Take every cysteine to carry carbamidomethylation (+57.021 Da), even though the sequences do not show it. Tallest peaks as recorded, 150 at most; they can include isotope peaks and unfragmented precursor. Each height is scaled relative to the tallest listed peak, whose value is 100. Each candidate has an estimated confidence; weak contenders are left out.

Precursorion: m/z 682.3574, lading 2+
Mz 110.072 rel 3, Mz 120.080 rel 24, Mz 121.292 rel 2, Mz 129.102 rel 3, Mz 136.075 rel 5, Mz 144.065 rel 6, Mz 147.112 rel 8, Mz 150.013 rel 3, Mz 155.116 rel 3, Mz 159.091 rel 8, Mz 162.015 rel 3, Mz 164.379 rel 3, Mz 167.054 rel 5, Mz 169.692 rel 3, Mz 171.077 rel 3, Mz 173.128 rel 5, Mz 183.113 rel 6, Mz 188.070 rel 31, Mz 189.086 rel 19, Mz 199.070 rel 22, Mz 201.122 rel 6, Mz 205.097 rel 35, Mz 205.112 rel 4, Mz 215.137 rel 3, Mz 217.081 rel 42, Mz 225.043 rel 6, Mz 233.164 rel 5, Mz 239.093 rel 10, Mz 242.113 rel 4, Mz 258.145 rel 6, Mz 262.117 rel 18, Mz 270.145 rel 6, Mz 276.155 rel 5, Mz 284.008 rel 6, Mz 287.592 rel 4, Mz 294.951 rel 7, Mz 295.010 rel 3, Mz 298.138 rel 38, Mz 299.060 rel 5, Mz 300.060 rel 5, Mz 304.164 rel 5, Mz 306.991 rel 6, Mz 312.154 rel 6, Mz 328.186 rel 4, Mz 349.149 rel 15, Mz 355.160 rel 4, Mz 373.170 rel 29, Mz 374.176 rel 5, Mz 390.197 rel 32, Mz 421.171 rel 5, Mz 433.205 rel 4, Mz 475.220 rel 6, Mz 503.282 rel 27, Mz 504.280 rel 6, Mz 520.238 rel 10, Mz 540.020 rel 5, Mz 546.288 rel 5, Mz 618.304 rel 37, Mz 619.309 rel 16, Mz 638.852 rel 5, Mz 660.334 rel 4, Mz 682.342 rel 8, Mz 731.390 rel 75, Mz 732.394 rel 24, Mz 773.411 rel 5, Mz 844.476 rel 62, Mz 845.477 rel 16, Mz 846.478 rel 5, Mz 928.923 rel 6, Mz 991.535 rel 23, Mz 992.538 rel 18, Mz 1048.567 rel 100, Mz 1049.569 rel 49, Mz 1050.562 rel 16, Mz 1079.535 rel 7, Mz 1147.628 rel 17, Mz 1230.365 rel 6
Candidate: DTVGFLLDLNEK (almost certain)
Modifications: none
Chemical formula: C61H98N14O21
Bond coverage: 10 of 11
Source protein: RING finger and SPRY domain-containing protein 1 (RSPRY1, Q96DX4)
Residues: 426-437
Observed mass: 1362.700 Da
Matched peaks: 120.080 = Imm-F, 129.102 = y1-H2O, 147.112 = y1, 173.128 = int TV-CO, 183.113 = int TV-H2O, 189.086 = a2, 199.070 = b2-H2O, 201.122 = int TV, 205.097 = int GF, 217.081 = b2, 258.145 = y2-H2O, 276.155 = y2, 298.138 = b3-H2O, 304.164 = int VGF, 355.160 = b4-H2O, 373.170 = b4, 374.176 = b4 M+1, 390.197 = y3, 503.282 = y4, 520.238 = b5, 618.304 = y5, 619.309 = y5 M+1, 731.390 = y6, 732.394 = y6 M+1, 844.476 = y7, 845.477 = y7 M+1, 846.478 = y7 M+2, 991.535 = y8, 992.538 = y8 M+1, 1048.567 = y9, 1049.569 = y9 M+1, 1147.628 = y10

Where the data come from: The sample is from Homo sapiens. Precursors were fragmented using HCD.